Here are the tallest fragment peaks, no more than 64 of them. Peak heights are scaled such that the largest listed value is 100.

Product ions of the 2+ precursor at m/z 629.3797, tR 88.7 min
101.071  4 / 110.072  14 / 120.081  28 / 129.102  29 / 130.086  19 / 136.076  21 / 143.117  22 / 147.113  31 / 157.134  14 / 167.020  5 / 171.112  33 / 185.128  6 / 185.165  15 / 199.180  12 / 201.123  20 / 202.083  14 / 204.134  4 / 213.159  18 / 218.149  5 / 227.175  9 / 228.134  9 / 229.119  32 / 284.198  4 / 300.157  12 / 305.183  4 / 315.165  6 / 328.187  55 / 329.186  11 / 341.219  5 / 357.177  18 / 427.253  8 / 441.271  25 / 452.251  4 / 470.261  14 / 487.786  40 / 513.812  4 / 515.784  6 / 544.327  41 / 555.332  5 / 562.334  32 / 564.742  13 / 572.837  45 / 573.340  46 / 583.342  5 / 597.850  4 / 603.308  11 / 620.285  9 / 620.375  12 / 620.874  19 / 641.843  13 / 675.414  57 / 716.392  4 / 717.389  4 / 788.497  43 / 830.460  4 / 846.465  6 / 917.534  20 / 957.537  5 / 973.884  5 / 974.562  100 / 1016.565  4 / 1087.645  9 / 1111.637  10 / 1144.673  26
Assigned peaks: 147.113 = y(1) +K | 218.149 = y(2) +A | 305.183 = y(3) +S | 562.334 = y(5) +TR | 675.414 = y(6) +I | 788.497 = y(7) +L | 917.534 = y(8) +E | 974.562 = y(9) +G | 487.786 = y(9)^2 | 1087.645 = y(10) +I | 544.327 = y(10)^2 | 1144.673 = y(11) +G | 572.837 = y(11)^2 | 171.112 = b(2) +IG | 284.198 = b(3) +I | 341.219 = b(4) +G | 470.261 = b(5) +E | 583.342 = b(6) +L | 1111.637 = b(11) | 129.102 = y(1)-H2O | 130.086 = y(1)-NH3 | 201.123 = y(2)-NH3 | 957.537 = y(9)-NH3 | 452.251 = b(5)-H2O | 143.117 = a(2) | 620.375 = prec-H2O^2 | 620.874 = prec-NH3^2 | 199.180 = int. LI-CO | 227.175 = int. LI | 228.134 = int. GIG | 300.157 = int. IGE | 357.177 = int. GIGE | 573.340 = y(11)^2 isotope
Possible identities:
#1 IGIGELITRSAK | 99%
Formula: C55H100N16O17 | Mass error: -0.3 ppm | Share of listed intensity explained: 67% | Bonds covered: 10 of 11 | Protein match: Clustered mitochondria protein homolog (CLUH, O75153) | Position in protein: 811-822 | Taxon: Homo sapiens | Order not fixed by the main ion series: T8-R9

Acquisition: The sample was prepared from Homo sapiens. The sample: method: Q Exactive, LC-MS/MS. The protease here was trypsin. The peptide ions were fragmented by HCD.